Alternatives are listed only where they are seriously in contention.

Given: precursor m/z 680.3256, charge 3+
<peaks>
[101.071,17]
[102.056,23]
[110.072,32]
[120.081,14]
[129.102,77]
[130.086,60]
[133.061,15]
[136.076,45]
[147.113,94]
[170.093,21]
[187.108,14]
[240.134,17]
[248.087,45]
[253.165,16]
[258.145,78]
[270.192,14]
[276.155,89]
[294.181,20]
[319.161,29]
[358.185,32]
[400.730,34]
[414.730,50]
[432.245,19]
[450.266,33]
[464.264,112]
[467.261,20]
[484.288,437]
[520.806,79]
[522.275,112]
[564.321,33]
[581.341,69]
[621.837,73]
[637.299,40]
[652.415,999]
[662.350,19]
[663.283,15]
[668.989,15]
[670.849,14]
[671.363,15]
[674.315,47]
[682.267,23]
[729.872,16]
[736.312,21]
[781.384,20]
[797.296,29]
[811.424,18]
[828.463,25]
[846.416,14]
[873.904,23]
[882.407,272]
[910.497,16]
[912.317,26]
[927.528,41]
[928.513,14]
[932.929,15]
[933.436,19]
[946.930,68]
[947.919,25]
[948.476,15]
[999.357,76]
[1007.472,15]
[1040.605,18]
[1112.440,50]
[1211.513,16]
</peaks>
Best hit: RREAVCIVLSDDTCSDEK, 0.99
Chemical formula: C81H139N25O32S2; Theoretical neutral mass: 2037.9459 Da; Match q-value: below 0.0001; Protein: Transitional endoplasmic reticulum ATPase (Vcp, Q01853); Residues: 64-81; Organism: Mus musculus; Observed mass: 2037.955 Da; Residues the ladder does not order: R1-C6, S15-D16
Annotation:
- 147.113: y1
- 276.155: y2
- 682.267: y6
- 797.296: y7
- 912.317: y8
- 999.357: y9
- 1112.440: y10
- 1211.513: y11
- 358.185: b6++
- 414.730: b7++
- 927.528: b8
- 464.264: b8++
- 1040.605: b9
- 520.806: b9++
- 564.321: b10++
- 621.837: b11++
- 729.872: b13++
- 781.384: b14++
- 882.407: b16++
- 946.930: b17++
- 129.102: y1-H2O
- 130.086: y1-NH3
- 258.145: y2-H2O
- 932.929: y17-H2O++
- 811.424: b7-NH3
- 910.497: b8-NH3
- 873.904: b16-NH3++
- 674.315: precursor-H2O+++
- 102.056: imm E
- 933.436: y17-H2O++ 13C

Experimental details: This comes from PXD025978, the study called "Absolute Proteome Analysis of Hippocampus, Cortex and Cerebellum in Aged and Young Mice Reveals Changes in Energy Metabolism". Sample organism: Mus musculus. The sample: strain: C57BL/10J; extract: SDS lysate, MED FASP LysC and trypsin digest. The protease used was trypsin. The instrument was Q Exactive HF, and the fragmentation method was HCD.